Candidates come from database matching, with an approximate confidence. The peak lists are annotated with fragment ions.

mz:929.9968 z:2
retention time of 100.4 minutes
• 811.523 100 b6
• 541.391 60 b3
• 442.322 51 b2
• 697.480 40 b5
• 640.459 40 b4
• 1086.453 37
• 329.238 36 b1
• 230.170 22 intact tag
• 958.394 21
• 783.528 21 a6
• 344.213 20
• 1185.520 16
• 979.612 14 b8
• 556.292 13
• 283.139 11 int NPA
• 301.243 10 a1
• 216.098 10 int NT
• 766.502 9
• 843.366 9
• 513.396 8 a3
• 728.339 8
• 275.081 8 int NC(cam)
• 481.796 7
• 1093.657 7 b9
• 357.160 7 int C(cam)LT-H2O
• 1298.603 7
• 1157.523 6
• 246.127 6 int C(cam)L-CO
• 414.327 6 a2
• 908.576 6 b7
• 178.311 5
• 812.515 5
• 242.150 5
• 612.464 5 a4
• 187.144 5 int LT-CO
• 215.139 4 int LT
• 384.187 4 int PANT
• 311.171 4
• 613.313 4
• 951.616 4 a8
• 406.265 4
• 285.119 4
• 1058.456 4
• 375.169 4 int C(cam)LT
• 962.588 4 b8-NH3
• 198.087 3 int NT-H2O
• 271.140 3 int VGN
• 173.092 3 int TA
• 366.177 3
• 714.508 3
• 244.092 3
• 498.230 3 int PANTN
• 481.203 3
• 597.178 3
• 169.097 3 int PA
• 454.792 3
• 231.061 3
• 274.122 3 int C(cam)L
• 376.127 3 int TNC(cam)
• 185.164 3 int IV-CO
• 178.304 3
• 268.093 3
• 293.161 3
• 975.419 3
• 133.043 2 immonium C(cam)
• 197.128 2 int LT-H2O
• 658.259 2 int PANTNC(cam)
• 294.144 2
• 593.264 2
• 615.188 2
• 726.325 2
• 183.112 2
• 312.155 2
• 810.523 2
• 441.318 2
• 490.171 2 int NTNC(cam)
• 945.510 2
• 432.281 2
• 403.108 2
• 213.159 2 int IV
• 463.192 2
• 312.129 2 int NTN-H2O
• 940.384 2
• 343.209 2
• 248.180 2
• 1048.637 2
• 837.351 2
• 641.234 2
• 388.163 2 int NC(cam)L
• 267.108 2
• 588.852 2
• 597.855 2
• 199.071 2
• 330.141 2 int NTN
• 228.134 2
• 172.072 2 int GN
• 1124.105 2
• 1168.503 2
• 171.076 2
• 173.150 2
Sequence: (tmt)-VIVVGNPANTNC(cam)LTAS (confidence 99%)
Molecular formula: C76[13C]4H136N21[15N]O26S | Theoretical neutral mass: 1857.9821 Da | Bond coverage: 9 of 15 | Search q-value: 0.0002 | From protein: Malate dehydrogenase, cytoplasmic (Mdh1, P14152) | Position in protein: 126-141 | Organism: Mus musculus | Observed mass: 1857.979 Da | Specificity: one end was not made by the enzyme

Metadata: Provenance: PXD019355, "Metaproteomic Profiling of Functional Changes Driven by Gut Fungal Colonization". Organism: Mus musculus. Jejunal tissue lysed by bead-beating, trypsin digested, TMT 6-plex labelled, C18 nanoLC 120 min gradient, Orbitrap Fusion Lumos with MS2 and MS3 (SPS) acquisition. Sample conditions: material: jejunal tissue. The proteins underwent trypsin digestion. Data were collected with HCD fragmentation on Orbitrap Fusion Lumos.